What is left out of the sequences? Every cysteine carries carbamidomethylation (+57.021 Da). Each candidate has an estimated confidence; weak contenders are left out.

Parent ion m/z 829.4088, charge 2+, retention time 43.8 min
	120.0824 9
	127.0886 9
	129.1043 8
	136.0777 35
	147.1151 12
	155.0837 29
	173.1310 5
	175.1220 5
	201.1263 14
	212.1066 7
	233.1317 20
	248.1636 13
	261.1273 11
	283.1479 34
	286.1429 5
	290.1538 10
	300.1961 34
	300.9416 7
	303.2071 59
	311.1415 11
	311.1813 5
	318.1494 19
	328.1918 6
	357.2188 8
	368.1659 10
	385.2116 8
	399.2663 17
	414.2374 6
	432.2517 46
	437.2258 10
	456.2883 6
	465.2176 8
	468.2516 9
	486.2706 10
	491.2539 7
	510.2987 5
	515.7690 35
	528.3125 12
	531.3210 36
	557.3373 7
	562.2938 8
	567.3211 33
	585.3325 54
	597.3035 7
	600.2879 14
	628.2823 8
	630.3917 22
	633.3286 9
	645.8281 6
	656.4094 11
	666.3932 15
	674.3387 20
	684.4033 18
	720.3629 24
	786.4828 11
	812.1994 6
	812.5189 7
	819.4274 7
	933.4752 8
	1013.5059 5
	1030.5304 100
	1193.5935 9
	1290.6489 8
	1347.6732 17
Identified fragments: y1 147.1151, y2 248.1636, y4 491.2539, y5 562.2938, y6 633.3286, y7 720.3629, y8 819.4274, y9 933.4752, y10 1030.5304, y10++ 515.7690, y11 1193.5935, y11++ 597.3035, y12 1290.6489, y12++ 645.8281, y13 1347.6732, y13++ 674.3387, b2 311.1415, b3 368.1659, b4 465.2176, b5 628.2823, y1-H2O 129.1043, y10-NH3 1013.5059, a2 283.1479, a4 437.2258, a5 600.2879, int(GPY) 318.1494, imm(F) 120.0824, imm(Y) 136.0777
Proposed peptides:
1. YFGPYPNVSAANETK (0.99)
Mods: none
Chemical formula: C76H108N18O24
Mass error: +14.9 ppm
Matched intensity: 44%
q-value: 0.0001
Protein's organism: Brochothrix thermosphacta
Measured neutral mass: 1656.803 Da
Order taken from the database: Y1-F2, N12-E13

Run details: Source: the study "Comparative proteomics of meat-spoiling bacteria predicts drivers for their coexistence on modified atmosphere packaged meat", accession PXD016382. Digestion protease: trypsin. Data were collected with HCD fragmentation on Q Exactive HF-X.